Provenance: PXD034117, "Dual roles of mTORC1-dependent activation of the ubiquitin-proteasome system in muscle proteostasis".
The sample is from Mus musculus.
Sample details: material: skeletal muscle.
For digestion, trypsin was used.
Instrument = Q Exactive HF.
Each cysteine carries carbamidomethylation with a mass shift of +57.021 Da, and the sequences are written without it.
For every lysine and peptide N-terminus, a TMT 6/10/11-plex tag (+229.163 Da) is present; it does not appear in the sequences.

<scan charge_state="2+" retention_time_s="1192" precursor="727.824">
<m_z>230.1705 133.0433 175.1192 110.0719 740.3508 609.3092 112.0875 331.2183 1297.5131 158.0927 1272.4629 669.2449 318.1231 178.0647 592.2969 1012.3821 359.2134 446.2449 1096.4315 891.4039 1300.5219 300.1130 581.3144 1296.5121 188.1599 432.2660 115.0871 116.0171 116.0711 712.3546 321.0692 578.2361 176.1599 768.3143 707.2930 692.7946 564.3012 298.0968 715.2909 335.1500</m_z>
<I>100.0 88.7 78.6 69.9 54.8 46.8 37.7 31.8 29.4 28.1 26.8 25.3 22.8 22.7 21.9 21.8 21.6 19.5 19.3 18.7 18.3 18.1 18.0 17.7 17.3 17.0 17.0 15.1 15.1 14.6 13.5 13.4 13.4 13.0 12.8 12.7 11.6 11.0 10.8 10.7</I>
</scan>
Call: ESYMHCNER, 0.99
Modifications: only the fixed ones; Elemental formula: C56[13C]4H92N17[15N]O20S2; Intensity explained: 61%; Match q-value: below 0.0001; Protein match: Nebulin-related-anchoring protein (Nrap, Q80XB4); Protein's organism: Mus musculus; Neutral mass: 1453.633 Da; Order taken from the database: C6-E8
Peak labels:
230.1705: tag ion
133.0433: imm C(cam)
175.1192: y1
110.0719: imm H
740.3508: b4
609.3092: b3
112.0875: imm R-NH3
331.2183: a1
158.0927: y1-NH3
359.2134: b1
446.2449: b2
1096.4315: y8
581.3144: a3
712.3546: a4
578.2361: y4
715.2909: y5